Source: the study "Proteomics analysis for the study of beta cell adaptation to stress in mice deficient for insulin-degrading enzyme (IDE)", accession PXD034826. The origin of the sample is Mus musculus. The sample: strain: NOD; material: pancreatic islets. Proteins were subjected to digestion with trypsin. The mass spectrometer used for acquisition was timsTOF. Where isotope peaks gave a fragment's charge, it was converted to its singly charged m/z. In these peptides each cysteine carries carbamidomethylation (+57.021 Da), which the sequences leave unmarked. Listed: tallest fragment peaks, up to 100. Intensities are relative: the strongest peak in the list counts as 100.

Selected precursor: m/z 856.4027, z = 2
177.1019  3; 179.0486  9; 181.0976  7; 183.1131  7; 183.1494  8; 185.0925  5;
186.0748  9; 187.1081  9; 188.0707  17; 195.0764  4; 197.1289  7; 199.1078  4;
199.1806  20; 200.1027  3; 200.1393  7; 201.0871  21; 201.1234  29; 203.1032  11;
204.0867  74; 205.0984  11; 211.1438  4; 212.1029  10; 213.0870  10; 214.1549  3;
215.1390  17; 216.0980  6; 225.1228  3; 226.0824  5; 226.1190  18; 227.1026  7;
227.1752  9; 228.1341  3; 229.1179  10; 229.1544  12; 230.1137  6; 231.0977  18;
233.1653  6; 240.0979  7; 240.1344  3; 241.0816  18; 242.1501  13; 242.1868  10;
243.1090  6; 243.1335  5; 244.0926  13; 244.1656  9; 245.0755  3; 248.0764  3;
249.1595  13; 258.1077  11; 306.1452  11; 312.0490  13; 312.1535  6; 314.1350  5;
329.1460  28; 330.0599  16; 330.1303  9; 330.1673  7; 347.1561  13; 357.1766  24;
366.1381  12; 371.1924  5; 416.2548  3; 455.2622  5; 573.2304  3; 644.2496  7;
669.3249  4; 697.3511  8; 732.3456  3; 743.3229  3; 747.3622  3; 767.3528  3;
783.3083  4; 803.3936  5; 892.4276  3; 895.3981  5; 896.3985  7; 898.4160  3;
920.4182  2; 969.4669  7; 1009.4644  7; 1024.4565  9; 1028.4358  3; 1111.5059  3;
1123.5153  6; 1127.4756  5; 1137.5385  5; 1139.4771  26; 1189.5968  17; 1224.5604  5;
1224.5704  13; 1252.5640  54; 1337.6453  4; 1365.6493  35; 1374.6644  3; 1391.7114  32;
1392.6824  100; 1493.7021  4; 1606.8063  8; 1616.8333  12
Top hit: IDQLECDHQLIQEA, fair
Precursor neutral mass: 1710.791 Da
Labelled peaks:
* 201.0871 = y2-H2O
* 201.1234 = a2
* 229.1179 = b2
* 329.1460 = y3-H2O
* 330.1303 = y3-NH3
* 347.1561 = y3
* 357.1766 = b3
* 371.1924 = internal QLE
* 747.3622 = b12^2+
* 1139.4771 = b9
* 1224.5704 = a10
* 1252.5640 = b10
* 1337.6453 = a11
* 1365.6493 = b11
* 1493.7021 = b12